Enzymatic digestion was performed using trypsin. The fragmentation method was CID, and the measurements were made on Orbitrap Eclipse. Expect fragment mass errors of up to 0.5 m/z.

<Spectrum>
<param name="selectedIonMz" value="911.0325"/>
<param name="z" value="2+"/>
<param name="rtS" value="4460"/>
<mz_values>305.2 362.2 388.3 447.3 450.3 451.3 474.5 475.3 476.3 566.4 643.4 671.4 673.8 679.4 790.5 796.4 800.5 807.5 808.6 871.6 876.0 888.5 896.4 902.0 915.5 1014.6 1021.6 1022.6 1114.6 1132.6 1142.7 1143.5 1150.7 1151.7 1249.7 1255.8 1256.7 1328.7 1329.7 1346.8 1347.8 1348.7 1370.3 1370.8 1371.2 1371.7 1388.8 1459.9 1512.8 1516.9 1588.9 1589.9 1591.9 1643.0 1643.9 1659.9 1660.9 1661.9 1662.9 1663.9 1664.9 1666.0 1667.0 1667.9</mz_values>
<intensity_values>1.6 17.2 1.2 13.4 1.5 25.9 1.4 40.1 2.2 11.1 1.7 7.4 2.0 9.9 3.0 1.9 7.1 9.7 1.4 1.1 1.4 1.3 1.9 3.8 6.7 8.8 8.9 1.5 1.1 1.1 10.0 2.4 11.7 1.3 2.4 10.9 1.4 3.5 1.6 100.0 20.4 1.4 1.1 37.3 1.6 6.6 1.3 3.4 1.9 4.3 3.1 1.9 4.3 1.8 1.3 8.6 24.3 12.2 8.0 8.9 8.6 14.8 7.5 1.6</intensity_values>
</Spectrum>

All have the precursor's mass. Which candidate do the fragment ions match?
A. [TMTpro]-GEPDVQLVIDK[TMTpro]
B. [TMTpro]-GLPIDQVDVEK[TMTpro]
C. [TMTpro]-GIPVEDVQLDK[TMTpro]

(C)

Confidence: high, 99%
What each peak is: 362.2 is b1 | 447.3 is a2 | 451.3 is y1 | 475.3 is b2 | 476.3 is b2 isotope | 566.4 is y2 | 671.4 is b4 | 673.8 is y9 2+ | 679.4 is y3 | 790.5 is y4-NH3 | 800.5 is b5 | 807.5 is y4 | 808.6 is y4 isotope | 902.0 is precursor-H2O 2+ | 915.5 is b6 | 1014.6 is b7 | 1021.6 is y6 | 1022.6 is y6 isotope | 1142.7 is b8 | 1143.5 is b8 isotope | 1150.7 is y7 | 1151.7 is y7 isotope | 1249.7 is y8 | 1255.8 is b9 | 1256.7 is b9 isotope | 1328.7 is y9-H2O | 1346.8 is y9 | 1347.8 is y9 isotope | 1370.8 is b10 | 1459.9 is y10